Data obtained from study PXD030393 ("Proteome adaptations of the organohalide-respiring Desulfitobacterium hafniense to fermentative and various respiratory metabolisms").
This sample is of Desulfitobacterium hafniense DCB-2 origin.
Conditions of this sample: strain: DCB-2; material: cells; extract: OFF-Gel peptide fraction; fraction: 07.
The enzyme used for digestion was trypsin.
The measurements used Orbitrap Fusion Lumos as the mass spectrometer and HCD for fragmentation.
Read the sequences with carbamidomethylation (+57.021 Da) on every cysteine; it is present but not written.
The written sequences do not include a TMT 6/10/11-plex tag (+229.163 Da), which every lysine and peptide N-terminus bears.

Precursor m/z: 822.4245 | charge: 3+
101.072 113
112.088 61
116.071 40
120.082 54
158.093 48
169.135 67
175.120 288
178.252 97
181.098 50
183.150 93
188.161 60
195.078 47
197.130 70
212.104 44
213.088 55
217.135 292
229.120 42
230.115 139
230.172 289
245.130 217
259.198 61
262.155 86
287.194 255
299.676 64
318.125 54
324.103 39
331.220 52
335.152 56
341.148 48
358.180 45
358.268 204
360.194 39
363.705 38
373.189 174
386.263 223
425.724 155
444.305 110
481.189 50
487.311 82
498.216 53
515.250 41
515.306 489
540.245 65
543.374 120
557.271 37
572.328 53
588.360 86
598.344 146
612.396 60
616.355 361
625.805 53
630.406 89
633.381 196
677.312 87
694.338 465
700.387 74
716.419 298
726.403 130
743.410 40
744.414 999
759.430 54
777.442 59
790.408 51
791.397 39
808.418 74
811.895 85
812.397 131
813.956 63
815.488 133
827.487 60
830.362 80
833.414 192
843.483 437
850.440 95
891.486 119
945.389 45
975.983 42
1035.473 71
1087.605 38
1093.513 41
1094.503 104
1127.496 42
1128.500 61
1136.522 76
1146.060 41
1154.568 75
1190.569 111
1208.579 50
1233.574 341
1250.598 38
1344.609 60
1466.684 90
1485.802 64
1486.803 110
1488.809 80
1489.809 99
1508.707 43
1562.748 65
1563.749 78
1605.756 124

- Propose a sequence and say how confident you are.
  GVETQVPFQPTSDRPVYCR, 99%

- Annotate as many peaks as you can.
  101.072,imm Q
112.088,imm R-NH3
120.082,imm F
158.093,y1-NH3
169.135,VP-CO internal
175.120,y1
197.130,VP internal
212.104,TQ-H2O internal
217.135,PF-CO internal
229.120,VE internal
230.115,TQ internal
230.172,whole tag
245.130,PF internal
259.198,a1
287.194,b1
318.125,y2-NH3
324.103,YC internal
335.152,y2
358.268,a2
360.194,PVY internal
373.189,PFQ internal
386.263,b2
425.724,y6 2+
481.189,y3-NH3
487.311,a3
498.216,y3
515.306,b3
557.271,PTSDR internal
588.360,a4
598.344,b4-H2O
616.355,b4
625.805,y10 2+
677.312,y5-NH3
694.338,y5
716.419,a5
726.403,b5-H2O
744.414,b5
811.895,y13 2+
812.397,y13 2+ iso1
815.488,a6
833.414,y6-NH3
843.483,b6
850.440,y6
975.983,y16 2+
1035.473,y8-NH3
1087.605,b8
1136.522,y9-NH3
1233.574,y10-NH3
1250.598,y10
1508.707,y12-NH3
1605.756,y13-NH3

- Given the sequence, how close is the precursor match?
  Calculation gives m/z 822.4197, hence an error of +5.9 ppm.

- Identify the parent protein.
  Uncharacterized protein (Dhaf_4753, B8FYZ6), residues 69 to 87.

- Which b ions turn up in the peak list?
  b1, b2, b3, b4, b5, b6 and b8.